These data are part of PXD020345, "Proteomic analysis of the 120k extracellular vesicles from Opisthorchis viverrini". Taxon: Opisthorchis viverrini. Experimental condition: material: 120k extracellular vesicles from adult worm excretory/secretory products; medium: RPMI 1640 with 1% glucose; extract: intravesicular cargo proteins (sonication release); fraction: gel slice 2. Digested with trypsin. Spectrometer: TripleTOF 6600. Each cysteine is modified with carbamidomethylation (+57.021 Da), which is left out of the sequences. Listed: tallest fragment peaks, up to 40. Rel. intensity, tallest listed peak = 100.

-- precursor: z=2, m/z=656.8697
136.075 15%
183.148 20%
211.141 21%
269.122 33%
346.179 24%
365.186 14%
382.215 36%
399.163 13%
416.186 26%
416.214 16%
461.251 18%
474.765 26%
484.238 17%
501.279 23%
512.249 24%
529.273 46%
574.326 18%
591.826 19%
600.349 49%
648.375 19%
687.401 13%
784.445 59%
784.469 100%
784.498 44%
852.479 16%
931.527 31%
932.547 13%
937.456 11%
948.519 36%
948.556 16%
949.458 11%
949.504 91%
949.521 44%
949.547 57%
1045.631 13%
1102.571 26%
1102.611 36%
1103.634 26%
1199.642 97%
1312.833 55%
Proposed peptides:
* LPGNFPLLTGQR [high]
Modifications: none
Formula: C60H97N17O16
Mass error: -3.9 ppm
Backbone bonds with an ion: 7 of 11
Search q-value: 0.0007
Taxon: Opisthorchis viverrini
Neutral mass: 1311.725 Da
Interpreted peaks: 461.25: y4+, 574.33: y5+ +L, 687.40: y6+ +L, 784.47: y7+ +P, 931.53: y8+ +F, 1102.61: y10+ +GN, 1199.64: y11+ +P, 600.35: y11++, 211.14: b2+ +LP, 382.22: b4+ +GN, 529.27: b5+ +F, 852.48: b8+ +PLL, 591.83: y11-NH3++, 365.19: b4-NH3+, 512.25: b5-NH3+, 183.15: a2+, 501.28: a5+, 648.38: parent-NH3++, 269.12: internal PGN, 416.19: internal PGNF